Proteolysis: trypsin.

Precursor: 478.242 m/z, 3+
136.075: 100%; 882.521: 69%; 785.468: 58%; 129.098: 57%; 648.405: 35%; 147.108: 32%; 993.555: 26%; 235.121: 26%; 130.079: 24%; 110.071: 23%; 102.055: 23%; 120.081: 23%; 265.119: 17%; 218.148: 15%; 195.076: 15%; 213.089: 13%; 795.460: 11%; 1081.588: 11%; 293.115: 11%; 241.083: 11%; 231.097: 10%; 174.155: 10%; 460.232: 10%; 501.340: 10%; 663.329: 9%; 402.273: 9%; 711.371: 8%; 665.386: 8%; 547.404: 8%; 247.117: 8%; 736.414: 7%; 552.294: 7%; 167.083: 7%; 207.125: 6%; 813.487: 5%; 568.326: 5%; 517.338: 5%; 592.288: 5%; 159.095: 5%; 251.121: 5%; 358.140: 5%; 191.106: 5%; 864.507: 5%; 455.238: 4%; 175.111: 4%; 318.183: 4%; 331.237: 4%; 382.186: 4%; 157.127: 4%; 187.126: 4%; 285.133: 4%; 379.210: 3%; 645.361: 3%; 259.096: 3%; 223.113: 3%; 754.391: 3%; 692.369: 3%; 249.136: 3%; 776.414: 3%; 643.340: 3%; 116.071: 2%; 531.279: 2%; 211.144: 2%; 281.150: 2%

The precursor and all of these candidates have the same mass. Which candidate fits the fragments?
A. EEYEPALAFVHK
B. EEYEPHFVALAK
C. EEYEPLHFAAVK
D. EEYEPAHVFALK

B

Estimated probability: 0.99
Marked peaks:
Y immonium 136.08
y(8)+ 882.52
y(7)+ 785.47
y(6)+ 648.41
y(9)-H2O+ 993.56
int(PH) 235.12
H immonium 110.07
a(1)+ 102.06
F immonium 120.08
int(EY-CO) 265.12
y(2)+ 218.15
int(EY) 293.12
b(2)-H2O+ 241.08
a(2)+ 231.10
y(5)+ 501.34
y(4)+ 402.27
int(PHFVA) 552.29
int(PH-CO) 207.13
int(HFVA) 455.24
int(FVA) 318.18
y(3)+ 331.24
int(PHF) 382.19
int(HF) 285.13
b(2)+ 259.10
y(11)-H2O++ 643.34